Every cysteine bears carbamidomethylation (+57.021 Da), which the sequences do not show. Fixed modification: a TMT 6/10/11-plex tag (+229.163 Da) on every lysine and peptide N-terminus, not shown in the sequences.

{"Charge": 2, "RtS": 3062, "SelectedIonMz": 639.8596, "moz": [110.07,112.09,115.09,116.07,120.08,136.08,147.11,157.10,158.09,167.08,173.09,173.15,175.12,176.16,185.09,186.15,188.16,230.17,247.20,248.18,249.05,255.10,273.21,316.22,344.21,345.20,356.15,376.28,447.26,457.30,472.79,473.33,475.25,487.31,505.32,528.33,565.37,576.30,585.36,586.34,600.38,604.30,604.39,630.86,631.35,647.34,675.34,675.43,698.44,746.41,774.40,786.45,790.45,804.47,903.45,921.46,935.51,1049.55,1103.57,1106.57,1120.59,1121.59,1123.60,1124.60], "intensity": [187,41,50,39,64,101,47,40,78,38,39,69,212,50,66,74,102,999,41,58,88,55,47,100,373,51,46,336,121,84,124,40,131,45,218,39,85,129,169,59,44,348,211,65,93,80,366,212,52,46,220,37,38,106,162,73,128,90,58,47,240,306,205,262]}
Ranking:
- NMEAVEK (99%)
Precursor mass error: -0.7 ppm
Explained intensity: 55%
Bond coverage: 6 of 6
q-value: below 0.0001
Measured neutral mass: 1277.705 Da
Fragment assignments:
- 230.17: whole tag
- 344.21: b1
- 675.34: b4
- 604.30: b3
- 376.28: y1
- 774.40: b5
- 505.32: y2
- 675.43: y4
- 604.39: y3
- 903.45: b6
- 475.25: b2
- 576.30: a3
- 935.51: y6
- 447.26: a2
- 804.47: y5
- 316.22: a1
- 631.35: prec-NH3²⁺
- 647.34: a4
- 630.86: prec-H2O²⁺
- 746.41: a5
- 487.31: y2-H2O
- 786.45: y5-H2O

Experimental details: The sample analysed here came from Drosophila melanogaster. Experimental condition: extract: iPOND streptavidin pull-down of EdU-labelled nascent chromatin; multiplexed conditions: EdU pulse and thymidine chase replicates. The digest was prepared with trypsin. Fragmentation technique: HCD.